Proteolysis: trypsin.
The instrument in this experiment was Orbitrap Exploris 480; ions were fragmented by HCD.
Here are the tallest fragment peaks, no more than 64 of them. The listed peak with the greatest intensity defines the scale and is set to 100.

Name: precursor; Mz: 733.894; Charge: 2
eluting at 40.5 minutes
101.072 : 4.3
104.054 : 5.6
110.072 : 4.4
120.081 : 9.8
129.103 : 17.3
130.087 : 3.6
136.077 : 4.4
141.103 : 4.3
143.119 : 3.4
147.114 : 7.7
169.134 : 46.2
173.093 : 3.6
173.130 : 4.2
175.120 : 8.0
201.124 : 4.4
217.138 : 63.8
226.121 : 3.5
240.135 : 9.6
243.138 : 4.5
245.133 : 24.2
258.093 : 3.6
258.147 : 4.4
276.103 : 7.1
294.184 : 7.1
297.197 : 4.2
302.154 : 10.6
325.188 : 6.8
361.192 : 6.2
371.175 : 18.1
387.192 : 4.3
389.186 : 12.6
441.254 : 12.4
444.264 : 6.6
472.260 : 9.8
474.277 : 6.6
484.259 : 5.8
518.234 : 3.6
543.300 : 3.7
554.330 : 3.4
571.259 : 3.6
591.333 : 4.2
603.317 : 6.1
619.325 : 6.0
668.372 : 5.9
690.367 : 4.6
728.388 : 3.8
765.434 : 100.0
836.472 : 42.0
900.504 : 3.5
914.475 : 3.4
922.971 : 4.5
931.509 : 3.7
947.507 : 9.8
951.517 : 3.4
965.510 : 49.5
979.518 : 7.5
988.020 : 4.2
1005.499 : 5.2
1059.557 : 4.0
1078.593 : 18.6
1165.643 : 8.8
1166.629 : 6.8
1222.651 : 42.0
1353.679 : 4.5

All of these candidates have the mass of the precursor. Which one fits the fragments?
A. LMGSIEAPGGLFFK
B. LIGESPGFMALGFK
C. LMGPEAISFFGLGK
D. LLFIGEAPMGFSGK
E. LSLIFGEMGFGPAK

A, which is LMGSIEAPGGLFFK. Matching the b and y ions to the spectrum gives 15 for A, 4 for B, 7 for C, 2 for D and 3 for E.

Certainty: 0.99
Labelled peaks: 147.114 y(1) +K, 294.184 y(2) +F, 441.254 y(3) +F, 554.330 y(4) +L, 668.372 y(6) +GG, 765.434 y(7) +P, 836.472 y(8) +A, 965.510 y(9) +E, 1078.593 y(10) +I, 1165.643 y(11) +S, 1222.651 y(12) +G, 1353.679 y(13) +M, 245.133 b(2) +LM, 302.154 b(3) +G, 389.186 b(4) +S, 129.103 y(1)-H2O, 130.087 y(1)-NH3, 947.507 y(9)-H2O, 603.317 y(12)-NH3++, 371.175 b(4)-H2O, 484.259 b(5)-H2O, 217.138 a(2), 361.192 a(4), 173.130 internal-SI-CO, 201.124 internal-SI, 226.121 internal-APG, 240.135 internal-GSI-H2O, 258.093 internal-MGS-H2O, 258.147 internal-GSI, 276.103 internal-MGS, 325.188 internal-PGGL, 387.192 internal-GSIE, 472.260 internal-PGGLF, 619.325 internal-PGGLFF, 104.054 Imm-M, 120.081 Imm-F